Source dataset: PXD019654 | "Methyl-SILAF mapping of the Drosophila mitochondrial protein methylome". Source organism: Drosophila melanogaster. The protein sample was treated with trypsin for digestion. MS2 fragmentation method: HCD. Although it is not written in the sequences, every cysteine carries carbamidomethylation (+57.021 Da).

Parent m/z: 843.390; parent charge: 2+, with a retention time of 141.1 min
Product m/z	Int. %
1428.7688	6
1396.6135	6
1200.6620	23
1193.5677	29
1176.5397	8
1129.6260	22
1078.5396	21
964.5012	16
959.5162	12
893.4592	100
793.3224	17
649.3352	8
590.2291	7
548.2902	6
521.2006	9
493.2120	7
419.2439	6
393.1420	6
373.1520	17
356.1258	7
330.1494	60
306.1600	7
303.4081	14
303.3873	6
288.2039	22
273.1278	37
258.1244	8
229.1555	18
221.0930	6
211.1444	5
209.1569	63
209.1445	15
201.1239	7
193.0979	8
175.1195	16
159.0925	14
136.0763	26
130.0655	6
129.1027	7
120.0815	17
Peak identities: y1 = 175.1195 | y2 = 306.1600 | y3 = 419.2439 | y4 = 548.2902 | y5 = 649.3352 | y7 = 893.4592 | y8 = 964.5012 | y9 = 1078.5396 | y10 = 1193.5677 | b2 = 273.1278 | b3 = 330.1494 | b4 = 493.2120 | b7 = 793.3224 | y10-17 = 1176.5397 | y12-17 = 1396.6135 | b5-18 = 590.2291 | internal-GY-28 = 193.0979 | internal-GY = 221.0930 | internal-YDN = 393.1420 | imm. F = 120.0815 | imm. Y = 136.0763
Assignment: [+27.9949]-MLGYDNAPFTELMR
Reliability: fairly high
Backbone bonds with an ion: 11 of 13 | Precursor neutral mass: 1684.765 Da